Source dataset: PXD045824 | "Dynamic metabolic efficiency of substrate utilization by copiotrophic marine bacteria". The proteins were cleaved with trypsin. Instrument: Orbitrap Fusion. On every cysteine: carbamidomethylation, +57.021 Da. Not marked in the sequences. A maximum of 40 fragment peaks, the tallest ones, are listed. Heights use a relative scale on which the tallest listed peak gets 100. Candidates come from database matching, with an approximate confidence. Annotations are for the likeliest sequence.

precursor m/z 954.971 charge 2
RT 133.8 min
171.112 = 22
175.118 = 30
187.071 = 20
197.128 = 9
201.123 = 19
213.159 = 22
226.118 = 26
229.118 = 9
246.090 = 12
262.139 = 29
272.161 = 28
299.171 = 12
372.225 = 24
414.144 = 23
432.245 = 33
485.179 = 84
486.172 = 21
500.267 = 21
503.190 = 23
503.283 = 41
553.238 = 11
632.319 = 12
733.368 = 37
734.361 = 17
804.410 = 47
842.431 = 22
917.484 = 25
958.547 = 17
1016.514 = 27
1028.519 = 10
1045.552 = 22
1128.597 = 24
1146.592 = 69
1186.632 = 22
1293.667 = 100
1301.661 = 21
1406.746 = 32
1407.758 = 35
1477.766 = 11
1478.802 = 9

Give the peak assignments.
int(GI) 171.112, b2 187.071, int(ID-CO) 201.123, int(ID) 229.118, int(MN) 246.090, y2 262.139, int(NAL) 299.171, b4-H2O 414.144, y4 432.245, b5-H2O 485.179, b5-NH3 486.172, b5 503.190, y5 503.283, y6 632.319, y7 733.368, y8 804.410, y9 917.484, y10-NH3 1028.519, y10 1045.552, y11-H2O 1128.597, y11 1146.592, y12 1293.667, y13 1406.746, y13 iso1 1407.758, y14 1477.766

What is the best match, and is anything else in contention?
- EGMNALFTQIATEAGIDK (confidence 0.99)

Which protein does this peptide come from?
Iron-sulfur cluster-binding protein (SPO2041, Q5LRT3, Ruegeria pomeroyi), residues 278 to 295.

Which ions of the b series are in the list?
b2 and b5.

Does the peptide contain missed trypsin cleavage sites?
The peptide contains none.